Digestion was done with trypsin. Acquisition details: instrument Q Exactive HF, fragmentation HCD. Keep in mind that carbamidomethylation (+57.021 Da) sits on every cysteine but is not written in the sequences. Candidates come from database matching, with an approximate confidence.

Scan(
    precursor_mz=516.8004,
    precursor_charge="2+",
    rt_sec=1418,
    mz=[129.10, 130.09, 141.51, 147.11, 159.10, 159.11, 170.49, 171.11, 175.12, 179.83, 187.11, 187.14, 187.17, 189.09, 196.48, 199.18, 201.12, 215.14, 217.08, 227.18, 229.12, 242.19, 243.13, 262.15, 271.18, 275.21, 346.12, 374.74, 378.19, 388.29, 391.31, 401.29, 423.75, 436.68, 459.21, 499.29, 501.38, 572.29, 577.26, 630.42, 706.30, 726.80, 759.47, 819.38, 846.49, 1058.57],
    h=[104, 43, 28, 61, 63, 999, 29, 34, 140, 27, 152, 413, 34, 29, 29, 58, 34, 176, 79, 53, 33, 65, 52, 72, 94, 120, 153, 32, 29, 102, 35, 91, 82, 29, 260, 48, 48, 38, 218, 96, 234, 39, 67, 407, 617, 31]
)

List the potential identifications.
  SVSEEIIKK	confident, 99%

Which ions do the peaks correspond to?
- 129.10: y(1)-H2O
- 130.09: y(1)-NH3
- 147.11: y(1)
- 159.11: a(2)
- 187.11: b(2)
- 189.09: int SE-CO
- 199.18: int II-CO
- 215.14: int EI-CO
- 217.08: int SE
- 227.18: int II
- 242.19: int IK
- 243.13: int EI
- 275.21: y(2)
- 346.12: int SEE
- 388.29: y(3)
- 423.75: y(7) 2+
- 459.21: int SEEI
- 501.38: y(4)
- 630.42: y(5)
- 759.47: y(6)
- 846.49: y(7)

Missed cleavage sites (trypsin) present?
1 altogether: after K8.